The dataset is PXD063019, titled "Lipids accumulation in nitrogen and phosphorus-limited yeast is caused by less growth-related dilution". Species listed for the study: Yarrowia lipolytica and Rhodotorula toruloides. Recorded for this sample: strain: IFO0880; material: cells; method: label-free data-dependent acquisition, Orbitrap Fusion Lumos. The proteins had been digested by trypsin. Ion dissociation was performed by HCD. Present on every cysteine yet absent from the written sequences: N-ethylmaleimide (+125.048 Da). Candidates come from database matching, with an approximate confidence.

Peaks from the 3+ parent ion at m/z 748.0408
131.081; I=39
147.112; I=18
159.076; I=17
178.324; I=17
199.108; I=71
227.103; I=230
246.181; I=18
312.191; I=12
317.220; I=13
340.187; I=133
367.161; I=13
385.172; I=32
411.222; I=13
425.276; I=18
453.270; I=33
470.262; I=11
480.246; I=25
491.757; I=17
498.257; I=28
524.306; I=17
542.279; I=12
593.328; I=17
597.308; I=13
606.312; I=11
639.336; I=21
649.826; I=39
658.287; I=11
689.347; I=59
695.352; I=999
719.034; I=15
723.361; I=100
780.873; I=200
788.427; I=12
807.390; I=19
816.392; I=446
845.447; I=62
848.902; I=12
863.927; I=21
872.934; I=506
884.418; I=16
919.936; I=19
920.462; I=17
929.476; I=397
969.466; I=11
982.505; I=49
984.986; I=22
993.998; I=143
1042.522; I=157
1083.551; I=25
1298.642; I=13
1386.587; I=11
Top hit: SAPEILADFSQTHGGTNQAAVK
Est. probability: 99%
Molecular formula: C96H152N28O34 | Precursor error: -0.9 ppm | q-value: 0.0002 | Precursor neutral mass: 2241.101 Da | Order not shown by the fragments: G15-A19
What each peak is: a_2 (131.081), y_1 (147.112), b_2 (159.076), internal PE-CO (199.108), internal PE (227.103), y_2 (246.181), y_3 (317.220), internal PEI (340.187), b_4-H2O (367.161), b_4 (385.172), internal APEI (411.222), internal PEIL (453.270), a_5 (470.262), b_5-H2O (480.246), y_10++ (491.757), b_5 (498.257), internal PEILA (524.306), y_11++ (542.279), b_6-H2O (593.328), y_12-H2O++ (597.308), y_12++ (606.312), internal PEILAD (639.336), y_13++ (649.826), y_20+++ (695.352), y_21+++ (719.034), y_14++ (723.361), y_15++ (780.873), y_8 (788.427), y_16-H2O++ (807.390), y_16++ (816.392), y_9 (845.447), y_17-H2O++ (863.927), y_17++ (872.934), y_18-H2O++ (920.462), y_18++ (929.476), y_10 (982.505), y_19-H2O++ (984.986), y_19++ (993.998), y_20++ (1042.522), y_11 (1083.551), y_13 (1298.642)